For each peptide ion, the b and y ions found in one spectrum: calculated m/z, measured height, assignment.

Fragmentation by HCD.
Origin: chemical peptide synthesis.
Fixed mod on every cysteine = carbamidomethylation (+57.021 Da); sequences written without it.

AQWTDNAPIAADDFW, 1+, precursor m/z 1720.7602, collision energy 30
200.103 / 14% (b2)
205.097 / 4% (y1)
352.166 / 11% (y2)
386.182 / 11% (b3)
487.230 / 5% (b4)
602.257 / 6% (b5)
653.257 / 11% (y5)
716.300 / 10% (b6)
724.294 / 19% (y6)
787.337 / 60% (b7)
837.378 / 5% (y7)
884.390 / 7% (b8)
934.430 / 100% (y8)
997.474 / 9% (b9)
1005.468 / 10% (y9)
1068.511 / 7% (b10)

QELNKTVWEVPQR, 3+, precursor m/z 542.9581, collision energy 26
175.119 / 8% (y1)
200.619 / 18% (y3++)
250.153 / 3% (y4++)
258.108 / 4% (b2)
400.230 / 100% (y3)
407.714 / 16% (y6++)
457.248 / 3% (y7++)
499.299 / 51% (y4)
564.788 / 4% (b9++)
571.819 / 4% (y9++)
628.341 / 54% (y5)
628.841 / 4% (y10++)
685.383 / 28% (y11++)
749.904 / 3% (y12++)
813.446 / 4% (b7)
814.421 / 49% (y6)
913.489 / 12% (y7)
1014.537 / 4% (y8)

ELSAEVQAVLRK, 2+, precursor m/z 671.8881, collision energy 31
147.113 / 14% (y1)
243.134 / 34% (b2)
303.214 / 19% (y2)
330.166 / 13% (b3)
401.203 / 10% (b4)
407.269 / 9% (y7++)
416.298 / 24% (y3)
471.790 / 11% (y8++)
507.309 / 20% (y9++)
515.366 / 21% (y4)
530.246 / 18% (b5)
550.825 / 94% (y10++)
586.404 / 54% (y5)
598.835 / 3% (b11++)
607.367 / 25% (y11++)
629.314 / 9% (b6)
714.462 / 100% (y6)
813.531 / 85% (y7)
828.410 / 5% (b8)
927.478 / 3% (b9)
942.573 / 58% (y8)
1013.610 / 37% (y9)
1100.642 / 98% (y10)
1196.663 / 5% (b11)

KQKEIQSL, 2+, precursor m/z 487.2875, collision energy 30
132.102 / 6% (y1)
219.134 / 2% (y2)
378.224 / 4% (b6++)
421.740 / 4% (b7++)
423.240 / 2% (y7++)
845.473 / 100% (y7)

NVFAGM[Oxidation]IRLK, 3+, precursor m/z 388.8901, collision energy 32
147.113 / 71% (y1)
214.119 / 28% (b2)
260.197 / 15% (y2)
265.195 / 7% (y4++)
338.712 / 9% (y5++)
367.223 / 65% (y6++)
402.742 / 100% (y7++)
416.298 / 28% (y3)
476.276 / 29% (y8++)
529.382 / 46% (y4)
676.417 / 12% (y5)
733.439 / 87% (y6)
804.476 / 57% (y7)

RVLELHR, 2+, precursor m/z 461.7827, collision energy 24
175.119 / 100% (y1)
312.178 / 4% (y2)
374.727 / 7% (b6++)
383.732 / 5% (y6++)
425.262 / 33% (y3)
498.303 / 30% (b4)
554.305 / 3% (y4)
611.388 / 10% (b5)
667.389 / 12% (y5)
748.446 / 98% (b6)
766.457 / 27% (y6)

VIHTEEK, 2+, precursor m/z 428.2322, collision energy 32
147.113 / 65% (y1)
276.155 / 21% (y2)
322.156 / 100% (y5++)
506.246 / 33% (y4)
643.305 / 81% (y5)

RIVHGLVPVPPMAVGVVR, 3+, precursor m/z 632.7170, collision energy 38
175.119 / 100% (y1)
253.664 / 19% (b4++)
274.187 / 19% (y2)
282.174 / 59% (b5++)
338.716 / 40% (b6++)
388.250 / 23% (b7++)
414.742 / 25% (y8++)
430.277 / 12% (y4)
463.268 / 58% (y9++)
506.320 / 4% (b4)
529.346 / 5% (y5)
563.341 / 31% (b5)
600.383 / 31% (y6)
676.425 / 32% (b6)
731.423 / 22% (y7)
775.494 / 35% (b7)
828.476 / 63% (y8)
925.529 / 81% (y9)
971.615 / 18% (b9)
1121.650 / 27% (y11)

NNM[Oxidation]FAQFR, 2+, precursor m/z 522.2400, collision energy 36
175.119 / 25% (y1)
229.093 / 22% (b2)
322.187 / 28% (y2)
334.679 / 1% (y5++)
376.129 / 12% (b3)
450.246 / 53% (y3)
521.283 / 100% (y4)
668.352 / 99% (y5)
815.387 / 11% (y6)

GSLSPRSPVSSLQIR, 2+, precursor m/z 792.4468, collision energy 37
175.119 / 100% (y1)
258.145 / 25% (b3)
288.203 / 17% (y2)
345.177 / 29% (b4)
598.331 / 27% (b6)
620.362 / 27% (y11++)
663.878 / 17% (y12++)
685.363 / 14% (b7)
703.410 / 18% (y6)
899.531 / 97% (y8)
986.563 / 59% (y9)
1055.548 / 28% (b11)
1168.632 / 34% (b12)
1296.691 / 23% (b13)
1409.775 / 15% (b14)